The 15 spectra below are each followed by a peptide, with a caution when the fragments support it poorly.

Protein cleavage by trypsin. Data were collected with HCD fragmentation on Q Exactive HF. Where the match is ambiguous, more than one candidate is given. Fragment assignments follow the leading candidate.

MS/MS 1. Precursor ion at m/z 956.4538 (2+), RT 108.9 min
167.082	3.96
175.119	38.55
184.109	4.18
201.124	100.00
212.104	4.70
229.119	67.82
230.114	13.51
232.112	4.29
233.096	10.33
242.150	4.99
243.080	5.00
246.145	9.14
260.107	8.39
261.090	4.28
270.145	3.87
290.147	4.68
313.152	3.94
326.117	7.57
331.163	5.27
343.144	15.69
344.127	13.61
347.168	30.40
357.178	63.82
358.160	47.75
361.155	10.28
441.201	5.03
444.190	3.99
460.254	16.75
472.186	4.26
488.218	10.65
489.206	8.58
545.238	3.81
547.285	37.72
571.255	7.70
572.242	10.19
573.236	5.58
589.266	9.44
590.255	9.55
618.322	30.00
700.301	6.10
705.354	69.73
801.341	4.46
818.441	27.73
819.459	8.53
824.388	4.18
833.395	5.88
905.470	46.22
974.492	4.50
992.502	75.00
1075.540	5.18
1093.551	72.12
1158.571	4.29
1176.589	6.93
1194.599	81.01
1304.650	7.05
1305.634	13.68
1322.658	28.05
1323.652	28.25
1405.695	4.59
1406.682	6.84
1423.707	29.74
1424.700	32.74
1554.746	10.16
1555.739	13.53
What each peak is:
y(1)	175.119
a(2)	201.124
internal TQ-H2O	212.104
b(2)	229.119
internal TQ	230.114
internal MT	233.096
internal Q[Deamidated]M	261.090
y(2)	290.147
internal TQT-H2O	313.152
internal TQT	331.163
internal MTQ-H2O	343.144
y(3)	347.168
b(3)	358.160
internal MTQ	361.155
y(4)	460.254
b(4)	489.206
y(5)	547.285
b(5)-H2O	572.242
b(5)	590.255
y(6)	618.322
b(6)-H2O	700.301
y(7)	705.354
b(7)-H2O	801.341
y(8)	818.441
y(16)-H2O 2+	833.395
y(9)	905.470
y(10)-H2O	974.492
y(10)	992.502
y(11)-H2O	1075.540
y(11)	1093.551
y(12)-H2O	1176.589
y(12)	1194.599
y(13)-H2O	1304.650
y(13)-NH3	1305.634
y(13)	1322.658
y(13) isotope	1323.652
y(14)-H2O	1405.695
y(14)-NH3	1406.682
y(14)	1423.707
y(14) isotope	1424.700
y(15)	1554.746
y(15) isotope	1555.739
Proposed peptide: DIQ[Deamidated]MTQTTSSLSASLGDR
Est. probability: 0.70
Runners-up: DIQMTQTTSSLSASLGDR as its M+1 isotope - 0.25

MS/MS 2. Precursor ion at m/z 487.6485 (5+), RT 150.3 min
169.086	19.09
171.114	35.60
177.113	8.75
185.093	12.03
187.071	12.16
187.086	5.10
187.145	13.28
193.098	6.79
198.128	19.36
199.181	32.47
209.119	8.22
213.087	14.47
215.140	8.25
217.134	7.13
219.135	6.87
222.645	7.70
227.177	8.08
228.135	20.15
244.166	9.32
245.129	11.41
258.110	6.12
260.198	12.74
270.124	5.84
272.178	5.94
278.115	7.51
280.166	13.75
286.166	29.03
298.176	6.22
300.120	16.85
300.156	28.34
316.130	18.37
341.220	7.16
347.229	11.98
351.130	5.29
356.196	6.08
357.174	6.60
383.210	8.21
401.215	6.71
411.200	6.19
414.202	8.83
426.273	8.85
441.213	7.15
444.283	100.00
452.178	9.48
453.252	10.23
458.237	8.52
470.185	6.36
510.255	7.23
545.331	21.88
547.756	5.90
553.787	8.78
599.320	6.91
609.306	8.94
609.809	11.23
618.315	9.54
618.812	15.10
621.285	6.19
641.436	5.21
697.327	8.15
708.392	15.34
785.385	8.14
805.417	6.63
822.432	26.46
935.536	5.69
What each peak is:
b(2)	171.114
y(4) 2+	222.645
y(2)	260.198
internal PSL-H2O	280.166
internal PSL	298.176
b(3)	300.156
y(3)	347.229
y(4)-H2O	426.273
y(4)	444.283
y(5)	545.331
y(10)-NH3 2+	553.787
b(5)	599.320
p 4+	609.306
y(6)	708.392
b(7)	785.385
y(7)-NH3	805.417
y(7)	822.432
Proposed peptide: GLEWIGEIDPNSSTINYTPSLK
Est. probability: 0.50
Runners-up: GLEWIGEINPDSSTINYTPSLK - 0.40

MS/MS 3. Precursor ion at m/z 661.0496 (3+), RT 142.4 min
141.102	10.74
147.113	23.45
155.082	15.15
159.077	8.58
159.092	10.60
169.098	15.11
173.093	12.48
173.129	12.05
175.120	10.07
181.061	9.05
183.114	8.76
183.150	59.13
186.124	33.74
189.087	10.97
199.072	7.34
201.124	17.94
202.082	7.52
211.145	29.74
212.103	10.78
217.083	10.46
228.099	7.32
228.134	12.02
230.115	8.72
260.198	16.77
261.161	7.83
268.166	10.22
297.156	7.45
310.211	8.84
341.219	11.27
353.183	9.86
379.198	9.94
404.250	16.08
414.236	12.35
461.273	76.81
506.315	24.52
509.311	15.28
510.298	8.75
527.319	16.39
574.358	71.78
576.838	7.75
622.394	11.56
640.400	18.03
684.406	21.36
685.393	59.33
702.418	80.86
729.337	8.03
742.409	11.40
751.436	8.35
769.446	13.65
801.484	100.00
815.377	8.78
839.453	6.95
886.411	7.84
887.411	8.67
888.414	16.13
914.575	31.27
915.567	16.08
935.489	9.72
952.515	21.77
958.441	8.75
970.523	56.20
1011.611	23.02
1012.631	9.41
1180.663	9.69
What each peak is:
y(1)	147.113
internal GP	155.082
internal PL-CO	183.150
internal ES-CO	189.087
internal ES-H2O	199.072
a(2)	201.124
internal SGG	202.082
internal PL	211.145
internal GGP	212.103
internal ES	217.083
internal VQ	228.134
y(2)	260.198
internal GPL	268.166
internal PLV	310.211
internal LVQ	341.219
y(4)	404.250
b(3)	414.236
y(5)	461.273
y(10) 2+	506.315
b(4)-H2O	509.311
b(4)-NH3	510.298
b(4)	527.319
y(6)	574.358
b(5)-H2O	622.394
b(5)	640.400
y(7)-H2O	684.406
y(7)-NH3	685.393
y(7)	702.418
b(6)-H2O	751.436
b(6)	769.446
y(8)	801.484
b(7)-NH3	839.453
y(9)	914.575
b(9)-H2O	952.515
b(9)	970.523
y(10)	1011.611
b(11)	1180.663
Proposed peptide: EVK[Carbamidomethyl]LLESGGPLVQLGGSLK
Est. probability: 0.60
Runners-up: E[Carbamidomethyl]VKLLESGGPLVQLGGSLK - 0.10; none of these - 0.30

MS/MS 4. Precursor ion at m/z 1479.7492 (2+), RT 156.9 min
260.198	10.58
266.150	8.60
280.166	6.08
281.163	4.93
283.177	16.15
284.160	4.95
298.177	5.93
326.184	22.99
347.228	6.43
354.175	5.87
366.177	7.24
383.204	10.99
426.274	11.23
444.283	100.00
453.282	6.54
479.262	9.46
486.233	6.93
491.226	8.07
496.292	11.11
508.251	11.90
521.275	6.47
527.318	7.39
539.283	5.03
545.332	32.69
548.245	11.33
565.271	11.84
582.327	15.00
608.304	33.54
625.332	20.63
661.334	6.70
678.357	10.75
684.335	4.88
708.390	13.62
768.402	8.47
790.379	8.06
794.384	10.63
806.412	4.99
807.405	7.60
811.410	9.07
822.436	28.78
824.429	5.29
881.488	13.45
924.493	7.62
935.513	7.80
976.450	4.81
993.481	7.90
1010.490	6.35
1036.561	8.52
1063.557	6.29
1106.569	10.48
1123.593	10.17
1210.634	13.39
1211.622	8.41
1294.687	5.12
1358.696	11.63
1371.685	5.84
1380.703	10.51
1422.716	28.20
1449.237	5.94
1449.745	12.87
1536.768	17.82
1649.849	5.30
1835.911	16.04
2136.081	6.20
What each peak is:
y(2)	260.198
internal PSL-H2O	280.166
internal PSL	298.177
a(4)	326.184
y(3)	347.228
b(4)	354.175
internal PGK[Carbamyl]G	383.204
y(4)-H2O	426.274
y(4)	444.283
internal GLEW	486.233
internal PGK[Carbamyl]GL	496.292
b(5)-NH3	508.251
y(5)-H2O	527.318
y(5)	545.332
b(6)-NH3	565.271
internal PGK[Carbamyl]GLE	625.332
b(7)-NH3	678.357
y(6)	708.390
b(8)-H2O	806.412
b(8)-NH3	807.405
y(7)	822.436
b(8)	824.429
y(8)	935.513
b(9)-NH3	993.481
b(9)	1010.490
y(9)	1036.561
b(10)-NH3	1106.569
b(10)	1123.593
y(11)	1210.634
y(25)-NH3 2+	1371.685
b(13)	1422.716
b(14)	1536.768
y(15)	1649.849
b(17)	1835.911
Proposed peptide: QAPGK[Carbamyl]GLEWIGEINPDSSTINYTPSLK
Est. probability: 0.90
Cleavages seen: 17 of 26

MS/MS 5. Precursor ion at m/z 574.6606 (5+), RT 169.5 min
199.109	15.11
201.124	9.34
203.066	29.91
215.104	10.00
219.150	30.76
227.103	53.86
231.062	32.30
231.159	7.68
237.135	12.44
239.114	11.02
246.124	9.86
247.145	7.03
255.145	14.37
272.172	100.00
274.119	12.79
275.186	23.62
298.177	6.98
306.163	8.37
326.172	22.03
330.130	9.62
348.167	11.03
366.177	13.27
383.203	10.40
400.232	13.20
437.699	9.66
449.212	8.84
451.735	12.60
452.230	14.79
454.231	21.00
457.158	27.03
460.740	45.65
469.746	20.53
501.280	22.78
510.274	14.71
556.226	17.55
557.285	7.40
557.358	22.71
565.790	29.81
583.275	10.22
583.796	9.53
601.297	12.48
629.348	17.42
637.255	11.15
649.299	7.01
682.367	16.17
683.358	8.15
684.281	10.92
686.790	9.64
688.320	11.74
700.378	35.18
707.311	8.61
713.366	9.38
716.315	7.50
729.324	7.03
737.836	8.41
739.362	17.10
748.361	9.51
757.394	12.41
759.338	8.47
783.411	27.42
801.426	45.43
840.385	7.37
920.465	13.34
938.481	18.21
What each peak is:
internal PE-CO	199.109
a(2)	203.066
internal DV	215.104
internal FV-CO	219.150
internal PE	227.103
b(2)	231.062
internal VH	237.135
internal HT	239.114
internal SW-CO	246.124
internal FV	247.145
y(2)-NH3	255.145
y(2)	272.172
internal SW	274.119
y(5)-H2O 2+	306.163
internal PEV	326.172
internal EVH-H2O	348.167
internal EVH	366.177
y(3)-NH3	383.203
y(3)	400.232
internal PEVQ	454.231
b(4)	457.158
y(8)-H2O 2+	460.740
y(8) 2+	469.746
y(4)	501.280
y(9)-H2O 2+	510.274
b(5)	556.226
y(10) 2+	583.796
internal PEVQF	601.297
y(5)	629.348
y(6)-H2O	682.367
y(6)-NH3	683.358
b(6)	684.281
y(6)	700.378
y(18) 3+	729.324
y(7)-H2O	783.411
y(7)	801.426
y(8)-H2O	920.465
y(8)	938.481
Proposed peptide: DDPEVQFSWFVDDVEVHTAQTQPR with an aluminium ion in place of three protons (+23.958 Da); the site is not settled
Est. probability: 0.90

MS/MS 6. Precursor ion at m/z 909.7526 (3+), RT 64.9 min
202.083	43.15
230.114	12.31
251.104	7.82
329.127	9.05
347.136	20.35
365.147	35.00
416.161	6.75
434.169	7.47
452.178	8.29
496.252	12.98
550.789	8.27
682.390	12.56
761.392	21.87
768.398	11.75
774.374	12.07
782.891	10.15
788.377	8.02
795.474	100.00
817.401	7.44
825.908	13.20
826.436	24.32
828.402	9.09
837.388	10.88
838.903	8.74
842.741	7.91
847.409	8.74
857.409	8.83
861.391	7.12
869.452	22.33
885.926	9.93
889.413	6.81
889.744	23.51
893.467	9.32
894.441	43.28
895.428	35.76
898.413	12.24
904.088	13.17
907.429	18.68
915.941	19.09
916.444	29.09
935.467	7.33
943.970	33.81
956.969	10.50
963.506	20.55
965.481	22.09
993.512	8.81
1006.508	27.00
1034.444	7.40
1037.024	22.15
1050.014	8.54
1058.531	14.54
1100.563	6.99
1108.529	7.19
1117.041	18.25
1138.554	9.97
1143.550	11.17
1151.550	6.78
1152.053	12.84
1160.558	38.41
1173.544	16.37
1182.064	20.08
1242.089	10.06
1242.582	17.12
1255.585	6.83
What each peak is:
b(2)	202.083
b(3)-H2O	347.136
b(3)	365.147
b(4)-H2O	434.169
b(4)	452.178
y(4)	496.252
y(6)	768.398
y(13)-NH3 2+	774.374
y(13) 2+	782.891
y(20) 3+	788.377
y(14)-NH3 2+	838.903
y(14) 2+	847.409
b(15) 2+	861.391
y(7)	869.452
p-NH3 3+	904.088
y(15)-NH3 2+	907.429
y(15) 2+	915.941
y(15) 2+ isotope	916.444
y(16)-NH3 2+	956.969
y(16) 2+	965.481
y(8)	1006.508
b(9)	1034.444
y(18)-NH3 2+	1050.014
y(18) 2+	1058.531
y(19) 2+	1138.554
y(9)	1143.550
y(20)-NH3 2+	1173.544
y(20) 2+	1182.064
Proposed peptide: NSYSC[Carbamidomethyl]SVVHEGLHNHHTTK[Carbamyl]SFSR
Est. probability: 0.80
Runners-up: none of these - 0.20

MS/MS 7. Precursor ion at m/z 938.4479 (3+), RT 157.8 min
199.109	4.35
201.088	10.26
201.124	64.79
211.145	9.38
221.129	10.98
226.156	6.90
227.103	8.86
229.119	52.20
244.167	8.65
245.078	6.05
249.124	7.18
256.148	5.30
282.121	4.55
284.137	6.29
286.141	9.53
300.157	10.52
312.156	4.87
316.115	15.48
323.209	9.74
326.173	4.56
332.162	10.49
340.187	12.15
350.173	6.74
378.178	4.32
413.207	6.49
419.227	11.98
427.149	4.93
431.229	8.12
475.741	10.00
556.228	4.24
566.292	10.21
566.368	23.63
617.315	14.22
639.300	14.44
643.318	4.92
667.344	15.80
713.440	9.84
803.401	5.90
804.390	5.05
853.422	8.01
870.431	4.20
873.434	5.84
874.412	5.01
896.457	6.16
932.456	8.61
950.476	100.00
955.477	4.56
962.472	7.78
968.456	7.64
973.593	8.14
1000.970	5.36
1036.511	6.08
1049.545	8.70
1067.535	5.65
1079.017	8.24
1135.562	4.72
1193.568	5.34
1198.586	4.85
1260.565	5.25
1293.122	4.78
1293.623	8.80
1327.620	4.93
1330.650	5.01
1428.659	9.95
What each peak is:
a(2)	201.124
b(2)	229.119
internal DLG	286.141
b(3)	300.157
internal AED	316.115
y(5)	419.227
y(9) 2+	431.229
y(6)	566.292
b(6)-H2O	639.300
y(7)	667.344
Proposed peptide: VEAEDLGIYFC[Carbamidomethyl]SQTTHVPPTFGGGTK as its M+2 isotope
Est. probability: 0.60
Runners-up: none of these - 0.40

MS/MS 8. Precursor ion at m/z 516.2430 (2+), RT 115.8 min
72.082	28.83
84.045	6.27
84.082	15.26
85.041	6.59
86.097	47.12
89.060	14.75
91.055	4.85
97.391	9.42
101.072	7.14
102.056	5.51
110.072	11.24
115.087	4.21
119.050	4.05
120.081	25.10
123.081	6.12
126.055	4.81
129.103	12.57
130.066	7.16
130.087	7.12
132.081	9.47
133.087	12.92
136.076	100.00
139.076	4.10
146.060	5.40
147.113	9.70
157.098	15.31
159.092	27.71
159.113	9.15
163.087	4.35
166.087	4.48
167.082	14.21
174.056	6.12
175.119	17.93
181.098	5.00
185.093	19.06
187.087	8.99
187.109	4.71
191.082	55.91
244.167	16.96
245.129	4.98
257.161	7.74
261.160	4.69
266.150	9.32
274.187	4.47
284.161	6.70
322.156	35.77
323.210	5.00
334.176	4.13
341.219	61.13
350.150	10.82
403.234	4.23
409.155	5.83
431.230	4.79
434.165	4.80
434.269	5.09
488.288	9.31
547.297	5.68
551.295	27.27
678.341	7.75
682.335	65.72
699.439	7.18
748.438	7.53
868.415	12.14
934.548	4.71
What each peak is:
Imm-V	72.082
Imm-Y	136.076
Imm-W	159.092
y(1)	175.119
y(2)-NH3	257.161
y(2)	274.187
a(2)	322.156
b(2)	350.150
internal MSW[Trp->Kynurenin]	409.155
y(4)	551.295
y(5)	682.335
y(6)	868.415
Proposed peptide: YWMSW[Trp->Kynurenin]VR
Est. probability: 0.85
Runners-up: none of these - 0.15
Cleavages seen: 5 of 6 | Protein: Immunoglobulin heavy variable 3-7 (IGHV3-7, P01780) | Organism: Homo sapiens

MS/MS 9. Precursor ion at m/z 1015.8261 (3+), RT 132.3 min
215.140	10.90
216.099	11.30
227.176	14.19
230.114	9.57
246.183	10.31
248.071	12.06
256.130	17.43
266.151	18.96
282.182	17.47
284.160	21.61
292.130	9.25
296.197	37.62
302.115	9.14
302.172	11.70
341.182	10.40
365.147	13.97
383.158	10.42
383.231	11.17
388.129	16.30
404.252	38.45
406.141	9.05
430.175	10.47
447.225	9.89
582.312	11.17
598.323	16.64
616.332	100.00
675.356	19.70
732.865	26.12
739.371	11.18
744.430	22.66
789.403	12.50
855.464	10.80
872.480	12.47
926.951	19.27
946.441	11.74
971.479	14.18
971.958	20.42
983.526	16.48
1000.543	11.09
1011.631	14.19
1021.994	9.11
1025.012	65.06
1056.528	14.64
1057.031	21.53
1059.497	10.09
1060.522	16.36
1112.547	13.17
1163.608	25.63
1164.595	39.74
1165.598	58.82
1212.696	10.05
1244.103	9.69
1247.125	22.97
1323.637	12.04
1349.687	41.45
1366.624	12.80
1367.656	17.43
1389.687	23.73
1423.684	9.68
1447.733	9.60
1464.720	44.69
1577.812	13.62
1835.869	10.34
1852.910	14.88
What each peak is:
internal TI	215.140
internal SQ	216.099
y(2)	246.183
internal SC[Carbamidomethyl]	248.071
internal TIS-H2O	284.160
internal YQ	292.130
b(3)-H2O	296.197
internal N[Deamidated]W	302.115
internal TIS	302.172
internal KPD	341.182
internal SNY	365.147
b(4)-H2O	383.231
y(4)	404.252
internal SC[Carbamidomethyl]SA	406.141
y(10) 2+	582.312
y(6)-H2O	598.323
y(6)	616.332
y(11) 2+	675.356
y(12) 2+	732.865
y(7)	744.430
y(13) 2+	789.403
y(8)-NH3	855.464
y(8)	872.480
y(16) 2+	971.479
y(9)-NH3	983.526
y(9)	1000.543
y(18) 2+	1056.528
y(18) 2+ isotope	1057.031
y(10)	1163.608
y(11)	1349.687
y(24) 2+	1366.624
y(12)	1464.720
y(13)	1577.812
Proposed peptide: VTISC[Carbamidomethyl]SASQGISNYLN[Deamidated]WYQQKPDGTVK
Est. probability: 0.99
Cleavages seen: 13 of 26

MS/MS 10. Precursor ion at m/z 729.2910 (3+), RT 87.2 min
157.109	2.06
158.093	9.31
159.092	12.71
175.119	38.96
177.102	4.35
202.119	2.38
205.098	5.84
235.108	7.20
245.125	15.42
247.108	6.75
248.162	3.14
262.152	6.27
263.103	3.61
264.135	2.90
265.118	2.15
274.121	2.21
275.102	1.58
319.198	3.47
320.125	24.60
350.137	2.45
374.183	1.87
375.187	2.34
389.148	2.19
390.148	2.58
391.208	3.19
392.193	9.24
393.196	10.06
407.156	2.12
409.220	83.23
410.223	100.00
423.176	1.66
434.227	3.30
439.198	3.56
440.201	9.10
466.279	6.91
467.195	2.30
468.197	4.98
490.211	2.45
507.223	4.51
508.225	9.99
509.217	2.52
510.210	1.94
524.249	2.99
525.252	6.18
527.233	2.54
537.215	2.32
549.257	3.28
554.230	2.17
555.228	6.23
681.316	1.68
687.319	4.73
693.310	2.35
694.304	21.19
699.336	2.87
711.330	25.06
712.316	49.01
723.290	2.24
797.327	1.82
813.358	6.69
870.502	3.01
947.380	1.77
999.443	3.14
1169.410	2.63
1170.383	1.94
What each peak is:
Imm-W	159.092
y(2)	248.162
a(2)	264.135
b(2)-H2O	274.121
b(2)-NH3	275.102
y(3)	319.198
y(4)	434.227
y(5)	549.257
y(6)-H2O	694.304
y(6)	712.316
p-H2O 3+	723.290
y(7)	813.358
y(8)	999.443
b(11)-H2O	1169.410
b(11)-NH3	1170.383
Proposed peptide: QYANDNGVDGEWTYDDATK with an aluminium ion in place of three protons (+23.958 Da); the site is not settled
Est. probability: 0.40
Runners-up: none of these - 0.60

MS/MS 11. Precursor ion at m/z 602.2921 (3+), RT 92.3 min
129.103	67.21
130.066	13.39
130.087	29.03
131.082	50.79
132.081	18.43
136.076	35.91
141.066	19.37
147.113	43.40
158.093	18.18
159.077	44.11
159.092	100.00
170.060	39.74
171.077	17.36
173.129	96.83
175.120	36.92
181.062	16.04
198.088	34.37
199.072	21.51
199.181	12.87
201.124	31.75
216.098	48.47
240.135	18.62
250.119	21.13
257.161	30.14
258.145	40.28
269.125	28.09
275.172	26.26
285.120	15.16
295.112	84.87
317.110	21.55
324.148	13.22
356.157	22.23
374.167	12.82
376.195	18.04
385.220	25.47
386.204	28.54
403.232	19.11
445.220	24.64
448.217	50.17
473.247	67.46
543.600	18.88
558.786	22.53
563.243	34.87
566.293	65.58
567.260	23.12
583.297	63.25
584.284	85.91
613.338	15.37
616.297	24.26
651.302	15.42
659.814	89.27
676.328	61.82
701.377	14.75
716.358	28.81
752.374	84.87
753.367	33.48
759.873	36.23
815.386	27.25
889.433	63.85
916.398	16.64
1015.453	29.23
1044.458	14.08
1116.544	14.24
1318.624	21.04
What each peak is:
y(1)-H2O	129.103
y(1)-NH3	130.087
a(2)	131.082
Imm-Y	136.076
b(2)-H2O	141.066
y(1)	147.113
b(2)	159.077
Imm-W	159.092
internal SI-CO	173.129
internal SQ-H2O	198.088
internal SI	201.124
internal SQ	216.098
y(2)-H2O	257.161
y(2)-NH3	258.145
b(3)-H2O	269.125
y(2)	275.172
internal SN[Deamidated]N	317.110
internal HW	324.148
b(4)-H2O	356.157
b(4)	374.167
y(3)-H2O	385.220
y(3)-NH3	386.204
y(3)	403.232
y(6) 2+	445.220
y(8) 2+	558.786
y(4)	566.293
y(9) 2+	616.297
y(10)-NH3 2+	651.302
y(10) 2+	659.814
y(11) 2+	716.358
y(5)	752.374
y(12) 2+	759.873
y(13)-NH3 2+	815.386
y(6)	889.433
y(10)	1318.624
Proposed peptide: ASQSISN[Deamidated]NLHWYQQK
Est. probability: 0.95
Runners-up: ASQSISNN[Deamidated]LHWYQQK - 0.05
Cleavages seen: 12 of 14

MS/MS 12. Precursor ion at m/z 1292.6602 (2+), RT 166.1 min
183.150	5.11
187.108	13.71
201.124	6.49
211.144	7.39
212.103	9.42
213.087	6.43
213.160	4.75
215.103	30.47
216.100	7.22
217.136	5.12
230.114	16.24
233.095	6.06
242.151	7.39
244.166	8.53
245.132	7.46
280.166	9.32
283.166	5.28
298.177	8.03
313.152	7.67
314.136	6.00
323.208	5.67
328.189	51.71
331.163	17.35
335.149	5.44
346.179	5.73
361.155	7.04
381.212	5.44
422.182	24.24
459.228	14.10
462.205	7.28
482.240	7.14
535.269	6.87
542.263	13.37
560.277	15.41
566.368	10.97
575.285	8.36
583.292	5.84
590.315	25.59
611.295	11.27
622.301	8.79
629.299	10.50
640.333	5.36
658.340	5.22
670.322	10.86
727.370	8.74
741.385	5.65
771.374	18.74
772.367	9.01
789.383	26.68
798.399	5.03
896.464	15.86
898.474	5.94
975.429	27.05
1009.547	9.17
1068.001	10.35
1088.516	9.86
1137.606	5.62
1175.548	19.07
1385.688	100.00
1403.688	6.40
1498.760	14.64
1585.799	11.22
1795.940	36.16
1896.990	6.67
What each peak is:
a(2)	201.124
y(2)	335.149
y(3)	422.182
y(4)	535.269
y(5)	622.301
y(12)-NH3 2+	629.299
y(9)	975.429
y(10)	1088.516
y(11)	1175.548
Proposed peptide: DILMTQTPLSLPVSLGD[Dehydrated]QASISC[Carbamidomethyl]R
Est. probability: 0.35
Runners-up: none of these - 0.65

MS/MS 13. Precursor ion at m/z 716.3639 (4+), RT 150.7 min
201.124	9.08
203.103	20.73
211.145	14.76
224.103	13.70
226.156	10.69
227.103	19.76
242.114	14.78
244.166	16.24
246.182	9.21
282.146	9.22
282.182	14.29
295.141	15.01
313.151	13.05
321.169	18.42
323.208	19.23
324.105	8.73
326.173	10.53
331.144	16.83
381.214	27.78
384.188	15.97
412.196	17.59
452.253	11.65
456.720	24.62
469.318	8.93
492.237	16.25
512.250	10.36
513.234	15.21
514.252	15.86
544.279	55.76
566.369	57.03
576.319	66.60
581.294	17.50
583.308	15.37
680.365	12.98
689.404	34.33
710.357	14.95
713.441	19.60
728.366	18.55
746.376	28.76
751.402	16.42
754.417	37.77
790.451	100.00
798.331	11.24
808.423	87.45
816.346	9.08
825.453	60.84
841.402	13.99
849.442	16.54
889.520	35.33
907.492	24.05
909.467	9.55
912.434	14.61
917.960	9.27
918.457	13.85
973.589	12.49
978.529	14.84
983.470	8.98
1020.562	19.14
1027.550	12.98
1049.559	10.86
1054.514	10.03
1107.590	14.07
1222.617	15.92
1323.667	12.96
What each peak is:
b(2)	203.103
internal PGS-H2O	224.103
internal PGS	242.114
y(2)	246.182
b(3)-H2O	282.146
internal PLA	282.182
internal APGS	313.151
internal LGC[Carbamidomethyl]	331.144
internal PPSV	381.214
internal PGSAA	384.188
internal PGSAAQ	512.250
internal PPSVY	544.279
y(5)	576.319
b(6)	583.308
y(6)	689.404
b(7)-H2O	728.366
b(7)	746.376
y(7)	790.451
y(8)	889.520
y(18) 2+	917.960
y(18) 2+ isotope	918.457
y(9)	1020.562
b(10)	1027.550
y(10)	1107.590
y(11)	1222.617
y(12)	1323.667
Proposed peptide: TTPPSVYPLAPGSAAQTN[Deamidated]SMVTLGC[Carbamidomethyl]LVK as its M+1 isotope
Est. probability: 0.75
Runners-up: TTPPSVYPLAPGSAAQ[Deamidated]TN[Deamidated]SMVTLGC[Carbamidomethyl]LVK - 0.10

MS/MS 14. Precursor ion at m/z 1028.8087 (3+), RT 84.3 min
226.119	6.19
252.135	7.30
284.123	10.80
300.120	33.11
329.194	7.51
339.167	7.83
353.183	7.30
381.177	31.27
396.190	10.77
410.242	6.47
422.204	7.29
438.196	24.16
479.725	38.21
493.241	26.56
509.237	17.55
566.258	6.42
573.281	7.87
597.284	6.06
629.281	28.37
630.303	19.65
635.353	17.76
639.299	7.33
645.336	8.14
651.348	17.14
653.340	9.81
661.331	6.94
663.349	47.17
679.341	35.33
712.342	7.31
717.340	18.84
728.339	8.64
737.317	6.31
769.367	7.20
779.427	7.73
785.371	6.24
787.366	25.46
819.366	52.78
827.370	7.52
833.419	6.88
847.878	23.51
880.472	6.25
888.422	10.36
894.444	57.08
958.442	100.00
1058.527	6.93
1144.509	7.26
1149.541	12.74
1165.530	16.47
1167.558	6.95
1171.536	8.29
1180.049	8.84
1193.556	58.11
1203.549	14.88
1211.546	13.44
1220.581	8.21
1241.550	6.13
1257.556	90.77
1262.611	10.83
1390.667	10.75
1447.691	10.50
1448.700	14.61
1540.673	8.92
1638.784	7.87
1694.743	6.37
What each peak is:
internal PQ	226.119
internal PGP	252.135
internal PGE	284.123
internal GEP[Oxidation]	300.120
y(3)	329.194
internal PP[Oxidation]GA	339.167
internal PPGE	381.177
internal P[Oxidation]GPQ	396.190
internal PGPP[Oxidation]G	422.204
y(10) 2+	479.725
internal PGPP[Oxidation]GA	493.241
internal PP[Oxidation]GAP[Oxidation]G	509.237
y(5)	573.281
y(13)-CH4SO 2+	597.284
y(13) 2+	629.281
y(6)	630.303
a(8)	635.353
b(8)-H2O	645.336
y(7)-CH4SO	653.340
b(8)	663.349
y(7)	717.340
y(17)-CH4SO 2+	787.366
y(17) 2+	819.366
b(10)	833.419
y(18) 2+	847.878
y(10)-CH4SO	894.444
y(10)	958.442
b(12)	1058.527
y(12)	1144.509
y(13)-CH4SO	1193.556
y(25) 2+	1211.546
y(13)	1257.556
b(14)	1262.611
b(15)	1390.667
b(16)	1447.691
b(16) isotope	1448.700
y(16)	1540.673
y(18)	1694.743
Proposed peptide: GLPGPP[Oxidation]GAP[Oxidation]GPQGFQGPPGEP[Oxidation]GEP[Oxidation]GASGPM[Oxidation]GPR
Est. probability: 0.20
Runners-up: GLP[Oxidation]GPP[Oxidation]GAPGPQGFQGPPGEP[Oxidation]GEP[Oxidation]GASGPM[Oxidation]GPR - 0.15; none of these - 0.65

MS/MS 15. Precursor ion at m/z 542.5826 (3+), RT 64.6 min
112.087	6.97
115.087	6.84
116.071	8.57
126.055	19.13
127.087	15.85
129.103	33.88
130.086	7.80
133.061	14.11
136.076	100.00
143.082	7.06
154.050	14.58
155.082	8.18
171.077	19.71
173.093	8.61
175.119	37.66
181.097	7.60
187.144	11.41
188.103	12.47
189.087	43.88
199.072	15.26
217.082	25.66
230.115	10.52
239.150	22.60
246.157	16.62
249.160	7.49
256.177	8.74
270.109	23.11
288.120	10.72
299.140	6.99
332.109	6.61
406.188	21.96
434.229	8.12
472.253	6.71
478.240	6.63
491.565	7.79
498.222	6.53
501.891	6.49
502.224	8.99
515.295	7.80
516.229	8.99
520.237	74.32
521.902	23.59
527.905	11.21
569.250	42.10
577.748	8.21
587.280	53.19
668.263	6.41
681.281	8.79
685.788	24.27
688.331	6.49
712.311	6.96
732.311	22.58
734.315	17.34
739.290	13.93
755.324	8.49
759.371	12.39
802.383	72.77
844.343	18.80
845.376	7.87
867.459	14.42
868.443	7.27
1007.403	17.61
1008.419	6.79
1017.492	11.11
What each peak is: -
Proposed peptide: not identified